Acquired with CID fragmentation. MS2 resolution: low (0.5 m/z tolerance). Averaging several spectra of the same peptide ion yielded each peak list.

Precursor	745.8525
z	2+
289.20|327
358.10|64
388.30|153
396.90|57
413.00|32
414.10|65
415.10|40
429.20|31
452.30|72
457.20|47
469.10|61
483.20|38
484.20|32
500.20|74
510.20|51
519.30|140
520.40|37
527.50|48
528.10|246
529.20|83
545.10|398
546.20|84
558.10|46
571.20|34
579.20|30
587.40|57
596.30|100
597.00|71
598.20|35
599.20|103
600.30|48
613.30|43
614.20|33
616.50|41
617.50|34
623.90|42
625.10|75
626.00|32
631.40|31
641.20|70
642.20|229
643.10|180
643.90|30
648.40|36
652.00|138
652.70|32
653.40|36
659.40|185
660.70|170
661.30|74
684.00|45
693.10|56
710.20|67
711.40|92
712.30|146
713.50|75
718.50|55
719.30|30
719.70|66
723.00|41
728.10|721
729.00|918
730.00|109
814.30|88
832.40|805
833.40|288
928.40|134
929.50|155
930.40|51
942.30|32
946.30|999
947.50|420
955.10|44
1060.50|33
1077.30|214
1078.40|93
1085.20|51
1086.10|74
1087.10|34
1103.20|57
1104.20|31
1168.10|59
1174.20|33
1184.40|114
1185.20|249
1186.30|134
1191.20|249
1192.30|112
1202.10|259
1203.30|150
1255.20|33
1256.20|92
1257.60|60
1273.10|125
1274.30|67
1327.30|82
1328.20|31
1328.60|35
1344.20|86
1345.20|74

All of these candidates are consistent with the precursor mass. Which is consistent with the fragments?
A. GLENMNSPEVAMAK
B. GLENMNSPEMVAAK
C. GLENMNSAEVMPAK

Option: B; peptide: GLENMNSPEMVAAK.

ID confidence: 99%
Fragment ions:
mz,ion
289.20,y3
388.30,y4
519.30,y5
648.40,y6
832.40,y8
946.30,y9
1077.30,y10
596.30,y11++
660.70,y12++
414.10,b4
545.10,b5
659.40,b6
814.30,y8-H2O
928.40,y9-H2O
1060.50,y10-NH3
528.10,b5-NH3
641.20,b6-H2O
642.20,b6-NH3
1184.40,b11-H2O
520.40,y5 13C
529.20,b5-NH3 13C
546.20,b5 13C
833.40,y8 13C
1078.40,y10 13C